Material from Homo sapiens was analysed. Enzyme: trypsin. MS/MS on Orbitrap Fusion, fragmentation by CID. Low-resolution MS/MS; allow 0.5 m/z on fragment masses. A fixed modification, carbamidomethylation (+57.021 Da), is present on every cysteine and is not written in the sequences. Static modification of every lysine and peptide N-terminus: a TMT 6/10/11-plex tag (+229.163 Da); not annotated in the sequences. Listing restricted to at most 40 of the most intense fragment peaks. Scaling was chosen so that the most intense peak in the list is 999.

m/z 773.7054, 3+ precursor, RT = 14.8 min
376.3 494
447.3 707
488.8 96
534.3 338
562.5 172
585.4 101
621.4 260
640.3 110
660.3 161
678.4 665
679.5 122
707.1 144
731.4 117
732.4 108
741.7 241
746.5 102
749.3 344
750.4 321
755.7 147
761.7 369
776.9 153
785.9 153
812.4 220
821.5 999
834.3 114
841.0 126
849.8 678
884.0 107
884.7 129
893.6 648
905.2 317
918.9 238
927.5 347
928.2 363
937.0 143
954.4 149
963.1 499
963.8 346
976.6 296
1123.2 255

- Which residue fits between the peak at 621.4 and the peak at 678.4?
  The residue matching the gap of 57.0 is glycine (G), residue mass 57.0.

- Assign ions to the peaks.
  376.3 y(1) | 447.3 y(2) | 488.8 b(8)²⁺ | 534.3 y(3) | 562.5 b(9)²⁺ | 621.4 y(4) | 640.3 b(11)-H2O²⁺ | 660.3 y(5)-H2O | 678.4 y(5) | 679.5 y(5) isotope | 707.1 b(12)²⁺ | 731.4 y(6)-H2O | 749.3 y(6) | 776.9 b(14)-H2O²⁺ | 785.9 b(14)²⁺ | 812.4 b(15)-H2O²⁺ | 821.5 b(15)²⁺ | 834.3 b(6) | 841.0 b(16)-H2O²⁺ | 849.8 b(16)²⁺ | 893.6 b(17)²⁺ | 937.0 b(18)²⁺

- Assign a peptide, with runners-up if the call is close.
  {"TAEDSTAAM(ox)SSDSAAGSSAK": 0.99}